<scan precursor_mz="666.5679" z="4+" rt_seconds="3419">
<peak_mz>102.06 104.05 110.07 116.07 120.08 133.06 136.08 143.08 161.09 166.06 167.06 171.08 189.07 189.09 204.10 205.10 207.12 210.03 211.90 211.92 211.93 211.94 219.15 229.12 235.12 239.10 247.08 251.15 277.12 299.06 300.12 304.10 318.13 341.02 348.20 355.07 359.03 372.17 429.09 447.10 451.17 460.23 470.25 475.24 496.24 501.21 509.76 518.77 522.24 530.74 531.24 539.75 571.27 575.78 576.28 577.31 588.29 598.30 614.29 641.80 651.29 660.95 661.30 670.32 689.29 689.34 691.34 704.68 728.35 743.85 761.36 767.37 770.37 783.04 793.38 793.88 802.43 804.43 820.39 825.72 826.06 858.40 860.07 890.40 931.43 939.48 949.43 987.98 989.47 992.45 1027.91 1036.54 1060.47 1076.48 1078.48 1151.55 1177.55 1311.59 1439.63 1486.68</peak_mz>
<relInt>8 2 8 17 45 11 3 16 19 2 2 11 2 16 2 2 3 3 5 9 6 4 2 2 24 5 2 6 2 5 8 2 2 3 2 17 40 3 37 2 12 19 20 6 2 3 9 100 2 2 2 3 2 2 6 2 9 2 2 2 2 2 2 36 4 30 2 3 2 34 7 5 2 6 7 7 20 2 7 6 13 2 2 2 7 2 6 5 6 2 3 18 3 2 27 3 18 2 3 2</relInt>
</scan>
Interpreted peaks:
y4	460.23
y5	588.29
y6	689.34
y7	802.43
y8	939.48
y8^2	470.25
y9	1036.54
y9^2	518.77
y10	1151.55
y10^2	576.28
y11^2	641.80
y12^2	670.32
y13	1486.68
y13^2	743.85
y13^3	496.24
y14^2	793.38
y16^2	931.43
y17^2	987.98
y18^3	704.68
y19^3	728.35
y21^3	825.72
b2	189.09
b3	318.13
b6	689.29
b8	949.43
b9	1078.48
b9^2	539.75
b10	1177.55
y5-NH3	571.27
y9-H2O^2	509.76
b2-H2O	171.08
b3-H2O	300.12
b9-H2O	1060.47
b9-H2O^2	530.74
a2	161.09
int(GM)	189.07
int(FG)	205.10
int(PH-CO)	207.12
int(EV)	229.12
int(PH)	235.12
int(MD)	247.08
int(HL)	251.15
int(FE)	277.12
int(GMD)	304.10
int(PHL)	348.20
int(YAH)	372.17
int(FGMD)	451.17
int(EYAH)	501.21
int(PHLTQ)	577.31
Imm-E	102.06
Imm-M	104.05
Imm-H	110.07
Imm-F	120.08
Imm-Y	136.08
b9-H2O^2 isotope	531.24
y14^2 isotope	793.88
y21^3 isotope	826.06
Plausible peptides: {"STEYAHLFEVFGMDPHLTQPMGR": "secure"}
Modifications: none
Theoretical neutral mass: 2662.2308 Da
Mass error: +4.4 ppm
Taxon: Homo sapiens
Neutral mass: 2662.242 Da

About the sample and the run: Sample: Homo sapiens. Protease used: trypsin. Tandem mass spectra were obtained by HCD.